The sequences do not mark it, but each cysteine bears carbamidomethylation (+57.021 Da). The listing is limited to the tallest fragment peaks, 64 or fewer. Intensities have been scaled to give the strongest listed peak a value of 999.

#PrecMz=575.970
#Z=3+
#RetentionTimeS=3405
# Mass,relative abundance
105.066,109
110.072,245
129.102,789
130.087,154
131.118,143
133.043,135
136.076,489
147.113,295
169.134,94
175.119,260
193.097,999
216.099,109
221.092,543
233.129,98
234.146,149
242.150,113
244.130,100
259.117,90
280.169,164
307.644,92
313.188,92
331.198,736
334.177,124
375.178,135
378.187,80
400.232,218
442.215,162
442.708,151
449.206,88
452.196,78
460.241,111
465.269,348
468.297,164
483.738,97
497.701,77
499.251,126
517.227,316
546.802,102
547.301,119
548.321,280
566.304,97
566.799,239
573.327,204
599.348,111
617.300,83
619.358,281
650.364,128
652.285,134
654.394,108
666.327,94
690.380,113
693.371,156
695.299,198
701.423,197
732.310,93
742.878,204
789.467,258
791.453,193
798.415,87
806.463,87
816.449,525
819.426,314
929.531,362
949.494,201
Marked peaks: 110.07 is immonium H; 136.08 is immonium Y; 175.12 is y1+; 242.15 is b2+; 468.30 is y4+; 654.39 is y6+; 742.88 is y13++; 791.45 is y7+
Potential peptides:
  IQSTYDQVHSVPVPR	strong, 90%
Bonds covered: 5 of 14
Protein's organism: Mus musculus
Residues whose order the peaks leave open: I1-Q2, S3-V8, S10-V11, P12-P14
Looks chimeric with: GYLDKLEPSK (2+), giving 147.11 is y1+; 221.09 is b2+; 234.15 is y2+; 331.20 is y3+; 334.18 is b3+; 449.21 is b4+; 460.24 is y4+; 573.33 is y5+; 690.38 is b6+; 701.42 is y6+; 816.45 is y7+; 819.43 is b7+; 929.53 is y8+

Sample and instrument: Taxonomy: Mus musculus. Recorded for this sample: genotype: wild type; health: healthy. Digestion: trypsin. Mass spectrometer: Q Exactive HF-X. Fragmentation method: HCD.